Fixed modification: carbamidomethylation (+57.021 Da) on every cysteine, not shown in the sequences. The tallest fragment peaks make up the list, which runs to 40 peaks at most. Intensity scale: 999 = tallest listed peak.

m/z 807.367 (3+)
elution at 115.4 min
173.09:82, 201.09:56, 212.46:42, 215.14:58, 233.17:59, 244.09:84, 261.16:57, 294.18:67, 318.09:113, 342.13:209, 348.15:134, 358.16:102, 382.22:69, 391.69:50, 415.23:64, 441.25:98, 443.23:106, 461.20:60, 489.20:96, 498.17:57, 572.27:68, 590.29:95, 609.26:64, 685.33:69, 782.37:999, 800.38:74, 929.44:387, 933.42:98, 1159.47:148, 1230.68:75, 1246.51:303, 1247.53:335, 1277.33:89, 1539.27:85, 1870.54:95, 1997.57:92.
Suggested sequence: EAFLEDLDQLSDDFPEDFFK [near certain, 99%]
PTMs: none
Theoretical neutral mass: 2419.0744 Da
Cleavages seen: 11 of 19
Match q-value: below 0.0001
From protein: Protein kinase domain-containing protein (SMACR_07848, A0A8S8ZTK9)
Position in protein: 294-313
Organism: Sordaria macrospora
Order not shown by the fragments: E1-A2, L4-E5, D6-D8, Q9-L10, E16-D17, F19-K20
Interpreted peaks:
173.09:82 <a2>, 201.09:56 <b2>, 212.46:42 <n/a>, 215.14:58 <n/a>, 233.17:59 <n/a>, 244.09:84 <int. DQ>, 261.16:57 <int. FL>, 294.18:67 <y2>, 318.09:113 <int. SDD>, 342.13:209 <int. PED>, 348.15:134 <b3>, 358.16:102 <n/a>, 382.22:69 <n/a>, 391.69:50 <y6^2>, 415.23:64 <n/a>, 441.25:98 <y3>, 443.23:106 <b4-18>, 461.20:60 <n/a>, 489.20:96 <int. DFPE>, 498.17:57 <n/a>, 572.27:68 <b5-18>, 590.29:95 <b5>, 609.26:64 <n/a>, 685.33:69 <y5>, 782.37:999 <y6>, 800.38:74 <b7-18>, 929.44:387 <y7>, 933.42:98 <b8>, 1159.47:148 <y9>, 1230.68:75 <n/a>, 1246.51:303 <y10>, 1247.53:335 <n/a>, 1277.33:89 <n/a>, 1539.27:85 <n/a>, 1870.54:95 <n/a>, 1997.57:92 <n/a>.

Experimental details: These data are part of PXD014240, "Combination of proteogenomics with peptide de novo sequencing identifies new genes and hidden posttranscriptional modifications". The sample originates from Sordaria macrospora. The sample: strain: R19027 (wild type); genotype: wild type; genome: PRJNA391581; material: mycelium; time: 7 days; medium: BMM liquid medium; method: trypsin digestion, pH 8. Protease: trypsin.